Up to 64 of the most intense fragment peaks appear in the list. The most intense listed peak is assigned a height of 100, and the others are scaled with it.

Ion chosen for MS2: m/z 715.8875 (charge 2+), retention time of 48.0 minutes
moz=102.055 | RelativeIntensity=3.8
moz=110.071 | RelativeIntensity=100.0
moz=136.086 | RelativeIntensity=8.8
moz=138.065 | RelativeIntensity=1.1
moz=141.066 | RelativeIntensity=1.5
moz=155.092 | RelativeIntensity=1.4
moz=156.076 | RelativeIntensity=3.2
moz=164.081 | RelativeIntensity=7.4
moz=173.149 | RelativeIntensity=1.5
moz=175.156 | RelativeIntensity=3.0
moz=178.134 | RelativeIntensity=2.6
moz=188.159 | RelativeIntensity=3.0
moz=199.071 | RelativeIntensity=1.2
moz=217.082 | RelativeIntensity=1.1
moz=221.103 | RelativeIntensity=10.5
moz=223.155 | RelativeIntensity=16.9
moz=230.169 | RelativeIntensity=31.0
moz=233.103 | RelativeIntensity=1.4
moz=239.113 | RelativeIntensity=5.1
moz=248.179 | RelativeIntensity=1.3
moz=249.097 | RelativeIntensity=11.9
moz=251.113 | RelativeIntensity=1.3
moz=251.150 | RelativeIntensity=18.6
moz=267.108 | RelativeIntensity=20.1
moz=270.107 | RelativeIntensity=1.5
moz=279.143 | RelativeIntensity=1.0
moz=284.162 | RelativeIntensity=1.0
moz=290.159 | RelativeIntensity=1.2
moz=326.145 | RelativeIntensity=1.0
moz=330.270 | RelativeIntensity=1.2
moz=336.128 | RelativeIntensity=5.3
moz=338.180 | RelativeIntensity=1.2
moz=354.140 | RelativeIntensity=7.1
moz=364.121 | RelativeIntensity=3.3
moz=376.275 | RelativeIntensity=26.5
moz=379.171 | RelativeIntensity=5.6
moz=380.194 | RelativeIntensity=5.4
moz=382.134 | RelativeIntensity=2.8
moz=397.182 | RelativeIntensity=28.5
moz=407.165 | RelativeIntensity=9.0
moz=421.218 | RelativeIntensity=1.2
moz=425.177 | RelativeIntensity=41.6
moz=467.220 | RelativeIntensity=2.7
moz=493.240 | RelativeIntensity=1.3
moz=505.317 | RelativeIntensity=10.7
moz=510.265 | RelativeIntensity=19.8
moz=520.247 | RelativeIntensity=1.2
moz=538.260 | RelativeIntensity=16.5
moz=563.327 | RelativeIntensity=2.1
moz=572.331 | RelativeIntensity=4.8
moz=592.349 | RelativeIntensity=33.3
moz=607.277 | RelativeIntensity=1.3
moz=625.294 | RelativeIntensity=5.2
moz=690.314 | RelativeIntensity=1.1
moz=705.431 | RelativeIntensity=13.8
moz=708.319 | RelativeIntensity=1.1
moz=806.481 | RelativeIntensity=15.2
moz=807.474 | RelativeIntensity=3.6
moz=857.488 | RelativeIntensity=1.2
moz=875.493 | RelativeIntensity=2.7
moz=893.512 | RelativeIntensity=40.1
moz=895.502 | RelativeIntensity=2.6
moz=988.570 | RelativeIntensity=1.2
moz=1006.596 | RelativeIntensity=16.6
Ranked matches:
  ASEHLSTLSEK[TMT6plex], firm, 99%
Calculated monoisotopic mass: 1429.7616 Da; Precursor mass error: -0.8 ppm; Backbone bonds with an ion: 8 of 10; Protein match: Apolipoprotein A-I (APOA1, A0ABI7YH13); Protein's organism: Felis catus; Measured neutral mass: 1429.760 Da
Marked peaks:
moz=102.055 | RelativeIntensity=3.8 | annotation=immonium E
moz=110.071 | RelativeIntensity=100.0 | annotation=immonium H
moz=136.086 | RelativeIntensity=8.8 | annotation=unknown
moz=138.065 | RelativeIntensity=1.1 | annotation=unknown
moz=141.066 | RelativeIntensity=1.5 | annotation=b2-H2O
moz=155.092 | RelativeIntensity=1.4 | annotation=unknown
moz=156.076 | RelativeIntensity=3.2 | annotation=unknown
moz=164.081 | RelativeIntensity=7.4 | annotation=unknown
moz=173.149 | RelativeIntensity=1.5 | annotation=unknown
moz=175.156 | RelativeIntensity=3.0 | annotation=unknown
moz=178.134 | RelativeIntensity=2.6 | annotation=unknown
moz=188.159 | RelativeIntensity=3.0 | annotation=unknown
moz=199.071 | RelativeIntensity=1.2 | annotation=internal SE-H2O
moz=217.082 | RelativeIntensity=1.1 | annotation=internal SE
moz=221.103 | RelativeIntensity=10.5 | annotation=unknown
moz=223.155 | RelativeIntensity=16.9 | annotation=internal HL-CO
moz=230.169 | RelativeIntensity=31.0 | annotation=whole tag
moz=233.103 | RelativeIntensity=1.4 | annotation=unknown
moz=239.113 | RelativeIntensity=5.1 | annotation=internal EH-CO
moz=248.179 | RelativeIntensity=1.3 | annotation=unknown
moz=249.097 | RelativeIntensity=11.9 | annotation=internal EH-H2O
moz=251.113 | RelativeIntensity=1.3 | annotation=unknown
moz=251.150 | RelativeIntensity=18.6 | annotation=internal HL
moz=267.108 | RelativeIntensity=20.1 | annotation=internal EH
moz=270.107 | RelativeIntensity=1.5 | annotation=b3-H2O
moz=279.143 | RelativeIntensity=1.0 | annotation=unknown
moz=284.162 | RelativeIntensity=1.0 | annotation=unknown
moz=290.159 | RelativeIntensity=1.2 | annotation=unknown
moz=326.145 | RelativeIntensity=1.0 | annotation=unknown
moz=330.270 | RelativeIntensity=1.2 | annotation=unknown
moz=336.128 | RelativeIntensity=5.3 | annotation=internal SEH-H2O
moz=338.180 | RelativeIntensity=1.2 | annotation=internal HLS
moz=354.140 | RelativeIntensity=7.1 | annotation=internal SEH
moz=364.121 | RelativeIntensity=3.3 | annotation=unknown
moz=376.275 | RelativeIntensity=26.5 | annotation=y1
moz=379.171 | RelativeIntensity=5.6 | annotation=unknown
moz=380.194 | RelativeIntensity=5.4 | annotation=internal EHL
moz=382.134 | RelativeIntensity=2.8 | annotation=unknown
moz=397.182 | RelativeIntensity=28.5 | annotation=a4
moz=407.165 | RelativeIntensity=9.0 | annotation=b4-H2O
moz=421.218 | RelativeIntensity=1.2 | annotation=unknown
moz=425.177 | RelativeIntensity=41.6 | annotation=b4
moz=467.220 | RelativeIntensity=2.7 | annotation=internal SEHL
moz=493.240 | RelativeIntensity=1.3 | annotation=unknown
moz=505.317 | RelativeIntensity=10.7 | annotation=y2
moz=510.265 | RelativeIntensity=19.8 | annotation=a5
moz=520.247 | RelativeIntensity=1.2 | annotation=b5-H2O
moz=538.260 | RelativeIntensity=16.5 | annotation=b5
moz=563.327 | RelativeIntensity=2.1 | annotation=y8-H2O++
moz=572.331 | RelativeIntensity=4.8 | annotation=y8++
moz=592.349 | RelativeIntensity=33.3 | annotation=y3
moz=607.277 | RelativeIntensity=1.3 | annotation=b6-H2O
moz=625.294 | RelativeIntensity=5.2 | annotation=b6
moz=690.314 | RelativeIntensity=1.1 | annotation=unknown
moz=705.431 | RelativeIntensity=13.8 | annotation=y4
moz=708.319 | RelativeIntensity=1.1 | annotation=unknown
moz=806.481 | RelativeIntensity=15.2 | annotation=y5
moz=807.474 | RelativeIntensity=3.6 | annotation=unknown
moz=857.488 | RelativeIntensity=1.2 | annotation=unknown
moz=875.493 | RelativeIntensity=2.7 | annotation=y6-H2O
moz=893.512 | RelativeIntensity=40.1 | annotation=y6
moz=895.502 | RelativeIntensity=2.6 | annotation=unknown
moz=988.570 | RelativeIntensity=1.2 | annotation=unknown
moz=1006.596 | RelativeIntensity=16.6 | annotation=y7

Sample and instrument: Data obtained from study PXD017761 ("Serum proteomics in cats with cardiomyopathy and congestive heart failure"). Species sampled: Felis catus. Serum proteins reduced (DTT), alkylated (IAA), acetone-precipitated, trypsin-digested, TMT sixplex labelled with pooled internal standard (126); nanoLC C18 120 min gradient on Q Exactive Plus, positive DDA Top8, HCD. The enzyme used for digestion was trypsin.